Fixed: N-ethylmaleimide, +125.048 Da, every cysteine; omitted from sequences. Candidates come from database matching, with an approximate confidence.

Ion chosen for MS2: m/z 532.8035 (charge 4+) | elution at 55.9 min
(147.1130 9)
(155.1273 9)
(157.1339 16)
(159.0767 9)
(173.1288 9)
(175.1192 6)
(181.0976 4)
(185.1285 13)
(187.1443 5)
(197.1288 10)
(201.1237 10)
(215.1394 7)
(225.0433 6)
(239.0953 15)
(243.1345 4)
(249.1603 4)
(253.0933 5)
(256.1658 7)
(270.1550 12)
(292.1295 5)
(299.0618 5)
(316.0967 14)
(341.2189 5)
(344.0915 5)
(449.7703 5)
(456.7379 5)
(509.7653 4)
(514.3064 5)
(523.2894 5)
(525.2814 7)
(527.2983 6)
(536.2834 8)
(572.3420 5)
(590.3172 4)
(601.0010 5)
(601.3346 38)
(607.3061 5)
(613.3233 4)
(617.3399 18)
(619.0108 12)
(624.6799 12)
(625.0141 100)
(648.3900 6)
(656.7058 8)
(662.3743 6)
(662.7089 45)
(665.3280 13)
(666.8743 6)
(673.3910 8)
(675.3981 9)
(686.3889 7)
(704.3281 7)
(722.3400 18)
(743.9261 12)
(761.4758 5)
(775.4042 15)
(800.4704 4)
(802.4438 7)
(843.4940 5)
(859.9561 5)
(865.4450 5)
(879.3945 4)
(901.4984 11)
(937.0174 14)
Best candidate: AAIASDIHK[Label:13C(6)15N(2)]ESVHLK[Label:13C(6)15N(2)]IEDK[Label:13C(6)15N(2)], high
Elemental formula: C74[13C]18H154N20[15N]6O30 | Mass error: +4.6 ppm | Explained intensity: 50% | Bonds covered: 12 of 18 | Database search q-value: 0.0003 | Order not shown by the fragments: S5-D6, K9-V12, K15-E17
Assignments:
(147.1130 9) <n/a>
(155.1273 9) <y1>
(157.1339 16) <internal AI-CO>
(159.0767 9) <internal AS>
(173.1288 9) <n/a>
(175.1192 6) <n/a>
(181.0976 4) <n/a>
(185.1285 13) <internal AI>
(187.1443 5) <n/a>
(197.1288 10) <n/a>
(201.1237 10) <n/a>
(215.1394 7) <internal IE-CO>
(225.0433 6) <n/a>
(239.0953 15) <n/a>
(243.1345 4) <internal IE>
(249.1603 4) <n/a>
(253.0933 5) <n/a>
(256.1658 7) <b3>
(270.1550 12) <y2>
(292.1295 5) <n/a>
(299.0618 5) <n/a>
(316.0967 14) <n/a>
(341.2189 5) <n/a>
(344.0915 5) <n/a>
(449.7703 5) <y7(2+)>
(456.7379 5) <n/a>
(509.7653 4) <n/a>
(514.3064 5) <n/a>
(523.2894 5) <n/a>
(525.2814 7) <n/a>
(527.2983 6) <n/a>
(536.2834 8) <n/a>
(572.3420 5) <n/a>
(590.3172 4) <n/a>
(601.0010 5) <n/a>
(601.3346 38) <y15(3+)>
(607.3061 5) <n/a>
(613.3233 4) <n/a>
(617.3399 18) <n/a>
(619.0108 12) <n/a>
(624.6799 12) <n/a>
(625.0141 100) <y16(3+)>
(648.3900 6) <y5>
(656.7058 8) <n/a>
(662.3743 6) <n/a>
(662.7089 45) <y17(3+)>
(665.3280 13) <n/a>
(666.8743 6) <n/a>
(673.3910 8) <n/a>
(675.3981 9) <y11(2+)>
(686.3889 7) <y18(3+)>
(704.3281 7) <n/a>
(722.3400 18) <n/a>
(743.9261 12) <y12(2+)>
(761.4758 5) <y6>
(775.4042 15) <n/a>
(800.4704 4) <y13(2+)>
(802.4438 7) <n/a>
(843.4940 5) <n/a>
(859.9561 5) <n/a>
(865.4450 5) <n/a>
(879.3945 4) <n/a>
(901.4984 11) <y15(2+)>
(937.0174 14) <y16(2+)>

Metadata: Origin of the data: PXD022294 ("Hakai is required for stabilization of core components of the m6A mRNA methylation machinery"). The sample material stems from Drosophila melanogaster. S2R+ cells depleted by dsRNA over 6 days, MG132 for 6 h before RIPA lysis; SILAC heavy/light lysates mixed 1:1, in-gel trypsin digestion, C18 StageTips; LC-MS/MS on Q Exactive Plus, MaxQuant quantification. Recorded for this sample: strain: S2R+; material: cells; silac mix: Hakai knockdown (heavy) vs lacZ control knockdown (light), forward. The digesting enzyme was trypsin. Data were collected with HCD fragmentation on Q Exactive Plus.